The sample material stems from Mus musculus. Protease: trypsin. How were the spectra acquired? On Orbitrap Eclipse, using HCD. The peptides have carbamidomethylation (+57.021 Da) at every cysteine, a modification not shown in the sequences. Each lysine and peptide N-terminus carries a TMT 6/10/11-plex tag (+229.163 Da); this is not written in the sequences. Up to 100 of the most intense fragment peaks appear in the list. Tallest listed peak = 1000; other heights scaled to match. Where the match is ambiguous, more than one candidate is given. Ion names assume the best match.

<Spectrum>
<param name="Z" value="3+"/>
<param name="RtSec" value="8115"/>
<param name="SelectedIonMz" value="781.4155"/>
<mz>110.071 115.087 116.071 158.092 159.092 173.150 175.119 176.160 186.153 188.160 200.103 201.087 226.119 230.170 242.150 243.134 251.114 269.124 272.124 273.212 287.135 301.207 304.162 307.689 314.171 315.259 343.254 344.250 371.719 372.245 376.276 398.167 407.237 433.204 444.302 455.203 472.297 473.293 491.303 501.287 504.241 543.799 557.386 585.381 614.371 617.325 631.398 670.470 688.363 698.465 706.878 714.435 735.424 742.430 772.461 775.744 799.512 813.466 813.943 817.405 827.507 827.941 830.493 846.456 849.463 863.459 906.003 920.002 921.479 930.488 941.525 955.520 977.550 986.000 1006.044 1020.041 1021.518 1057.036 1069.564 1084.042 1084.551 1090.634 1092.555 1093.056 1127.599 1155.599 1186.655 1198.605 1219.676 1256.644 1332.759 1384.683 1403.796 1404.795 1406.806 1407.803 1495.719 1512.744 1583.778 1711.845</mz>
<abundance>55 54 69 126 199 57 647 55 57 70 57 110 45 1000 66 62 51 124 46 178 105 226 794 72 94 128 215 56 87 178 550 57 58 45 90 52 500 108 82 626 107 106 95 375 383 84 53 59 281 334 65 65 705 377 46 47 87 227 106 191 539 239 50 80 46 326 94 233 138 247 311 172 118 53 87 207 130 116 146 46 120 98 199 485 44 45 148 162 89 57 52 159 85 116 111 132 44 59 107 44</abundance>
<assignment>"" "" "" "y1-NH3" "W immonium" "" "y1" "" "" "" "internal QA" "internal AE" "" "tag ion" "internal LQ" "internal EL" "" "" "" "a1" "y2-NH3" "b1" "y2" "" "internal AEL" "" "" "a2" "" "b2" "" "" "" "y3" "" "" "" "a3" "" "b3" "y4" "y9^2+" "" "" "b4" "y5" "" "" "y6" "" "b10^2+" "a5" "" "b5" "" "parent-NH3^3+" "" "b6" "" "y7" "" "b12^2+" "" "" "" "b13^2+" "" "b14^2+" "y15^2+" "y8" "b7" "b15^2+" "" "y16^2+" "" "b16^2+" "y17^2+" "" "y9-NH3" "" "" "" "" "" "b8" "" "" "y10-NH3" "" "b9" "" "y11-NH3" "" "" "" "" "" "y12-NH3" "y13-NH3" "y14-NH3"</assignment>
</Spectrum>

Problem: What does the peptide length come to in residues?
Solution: The peptide is 18 residues long.

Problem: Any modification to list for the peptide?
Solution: No modification to report.

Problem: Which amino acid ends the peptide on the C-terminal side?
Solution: Residue: arginine (R).

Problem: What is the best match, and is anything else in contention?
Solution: AAELQAQWERLEALAEER - 99%